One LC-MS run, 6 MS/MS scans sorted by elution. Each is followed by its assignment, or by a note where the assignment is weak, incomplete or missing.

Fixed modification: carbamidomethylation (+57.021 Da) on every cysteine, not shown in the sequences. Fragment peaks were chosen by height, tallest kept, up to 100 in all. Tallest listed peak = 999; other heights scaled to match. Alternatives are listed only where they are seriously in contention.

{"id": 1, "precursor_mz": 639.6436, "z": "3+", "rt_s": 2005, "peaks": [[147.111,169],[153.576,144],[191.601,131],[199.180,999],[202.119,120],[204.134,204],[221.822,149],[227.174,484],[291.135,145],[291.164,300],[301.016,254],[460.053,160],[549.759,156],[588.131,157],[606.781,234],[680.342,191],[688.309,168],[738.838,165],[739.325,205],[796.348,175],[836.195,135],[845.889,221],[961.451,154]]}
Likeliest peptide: IIVDTYGGHGSHGGGAFSGK
Match probability: 99%
Protein's organism: Nitrospira moscoviensis
Ions assigned: 147.111 y1; 204.134 y2; 291.164 y3; 680.342 y8; 961.451 y11; 549.759 y12 2+; 606.781 y14 2+; 688.309 y15 2+; 738.838 y16 2+; 796.348 y17 2+; 845.889 y18 2+; 227.174 b2; 199.180 a2

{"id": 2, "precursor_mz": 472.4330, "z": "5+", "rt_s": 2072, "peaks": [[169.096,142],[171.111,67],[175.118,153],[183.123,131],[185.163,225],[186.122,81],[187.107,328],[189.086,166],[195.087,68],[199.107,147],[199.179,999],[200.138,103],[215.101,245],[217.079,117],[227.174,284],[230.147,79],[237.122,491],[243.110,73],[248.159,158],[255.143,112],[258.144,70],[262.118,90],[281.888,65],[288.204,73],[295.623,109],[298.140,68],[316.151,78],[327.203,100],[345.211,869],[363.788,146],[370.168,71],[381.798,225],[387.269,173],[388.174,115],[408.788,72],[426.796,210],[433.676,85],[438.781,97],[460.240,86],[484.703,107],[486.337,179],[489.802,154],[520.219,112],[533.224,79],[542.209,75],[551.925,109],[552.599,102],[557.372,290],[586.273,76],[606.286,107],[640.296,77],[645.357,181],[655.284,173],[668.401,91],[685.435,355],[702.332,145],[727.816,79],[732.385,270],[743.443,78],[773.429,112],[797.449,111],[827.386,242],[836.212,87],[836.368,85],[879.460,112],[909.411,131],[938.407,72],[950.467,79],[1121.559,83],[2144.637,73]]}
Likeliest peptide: IIVDTYGGHGSHGGGAFSGKDPTK
Match probability: 90%
Protein's organism: Nitrospira moscoviensis
Ions assigned: 248.159 y2; 345.211 y3; 460.240 y4; 645.357 y6; 732.385 y7; 879.460 y8; 1121.559 y12; 827.386 y18 2+; 551.925 y18 3+; 606.286 y19 3+; 227.174 b2; 230.147 y2-H2O; 327.203 y3-H2O; 199.179 a2; 243.110 int(GGGA); 298.140 int(VDT-H2O); 316.151 int(VDT)

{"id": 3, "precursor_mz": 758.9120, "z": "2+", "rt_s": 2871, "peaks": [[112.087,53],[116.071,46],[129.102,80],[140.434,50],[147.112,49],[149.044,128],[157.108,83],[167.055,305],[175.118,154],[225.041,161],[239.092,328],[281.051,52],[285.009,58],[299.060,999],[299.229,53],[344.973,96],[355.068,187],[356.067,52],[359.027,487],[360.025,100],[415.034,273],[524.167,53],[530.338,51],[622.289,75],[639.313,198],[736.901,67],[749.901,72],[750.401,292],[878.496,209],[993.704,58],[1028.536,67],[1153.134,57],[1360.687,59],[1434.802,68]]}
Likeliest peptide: RNGPVDYIIVTNR
Match probability: 90%
Protein's organism: Nitrospira moscoviensis
Ions assigned: 175.118 y1; 878.496 y7; 639.313 b6; 1028.536 b9; 157.108 y1-H2O; 622.289 b6-NH3; 749.901 p-H2O 2+; 750.401 p-NH3 2+; 112.087 immonium R-NH3

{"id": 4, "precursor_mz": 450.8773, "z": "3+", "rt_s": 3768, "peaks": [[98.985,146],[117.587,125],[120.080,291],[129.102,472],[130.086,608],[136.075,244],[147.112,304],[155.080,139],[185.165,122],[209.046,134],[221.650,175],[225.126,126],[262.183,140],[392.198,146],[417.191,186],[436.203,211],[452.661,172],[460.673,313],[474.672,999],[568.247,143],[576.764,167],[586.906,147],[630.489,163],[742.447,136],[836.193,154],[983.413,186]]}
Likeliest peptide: (-17.03)-QLLEYDDVMNK
Match probability: 90%
Protein's organism: Nitrospira moscoviensis
Ions assigned: 147.112 y1; 392.198 y3; 225.126 b2; 129.102 y1-H2O; 130.086 y1-NH3; 136.075 immonium Y

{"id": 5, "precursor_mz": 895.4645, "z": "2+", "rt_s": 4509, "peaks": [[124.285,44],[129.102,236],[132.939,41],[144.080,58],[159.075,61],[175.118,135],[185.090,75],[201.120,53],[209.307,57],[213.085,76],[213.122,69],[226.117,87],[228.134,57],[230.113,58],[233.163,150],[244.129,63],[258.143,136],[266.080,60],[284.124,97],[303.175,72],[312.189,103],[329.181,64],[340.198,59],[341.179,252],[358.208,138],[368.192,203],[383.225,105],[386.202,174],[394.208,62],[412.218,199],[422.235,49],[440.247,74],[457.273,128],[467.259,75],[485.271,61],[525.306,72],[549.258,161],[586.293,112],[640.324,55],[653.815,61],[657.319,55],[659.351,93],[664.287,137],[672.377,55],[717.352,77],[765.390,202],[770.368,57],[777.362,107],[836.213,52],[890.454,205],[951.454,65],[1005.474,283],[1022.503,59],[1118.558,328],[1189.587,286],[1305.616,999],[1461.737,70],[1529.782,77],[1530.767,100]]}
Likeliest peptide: FLPDKAIDLIDETGSR
Match probability: 99%
Protein's organism: Nitrospira moscoviensis
Ions assigned: 175.118 y1; 549.258 y5; 664.287 y6; 777.362 y7; 890.454 y8; 1005.474 y9; 1118.558 y10; 1189.587 y11; 659.351 y12 2+; 1529.782 y14; 765.390 y14 2+; 358.208 b3; 672.377 b6; 586.293 y11-H2O 2+; 340.198 b3-H2O; 233.163 a2; 341.179 int(PDK); 412.218 int(PDKA); 640.324 int(PDKAID)
Further peaks fit a co-eluting peptide: TGVAGVPGEAFFAGPEGAR (2+, m/z 895.44): 159.075 b2; 258.143 b3; 303.175 y3; 329.181 b4; 386.202 b5; 485.271 b6; 1022.503 y10; 1305.616 y13

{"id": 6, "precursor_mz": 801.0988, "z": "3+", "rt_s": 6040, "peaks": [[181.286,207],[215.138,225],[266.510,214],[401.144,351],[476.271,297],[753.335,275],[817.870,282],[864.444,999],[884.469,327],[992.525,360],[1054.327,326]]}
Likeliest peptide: LDEVKDALLEIGIQGMTVTEVK
Match probability: 60%
Ions assigned: 476.271 y4; 864.444 y8; 992.525 y9; 884.469 b8

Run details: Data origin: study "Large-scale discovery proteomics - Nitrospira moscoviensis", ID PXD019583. Taxon: Nitrospira moscoviensis. Conditions of this sample: run type: fraction series; strain: M-1; genome: NZ_CP011801.1; material: cells; medium: NOB mineral salts medium with nitrite; setting: membrane bioreactor, steady state; extract: soluble protein fraction, high pH reversed-phase fractionated; fraction: high pH fraction 5. Proteolysis: trypsin. Spectrometer: Q Exactive.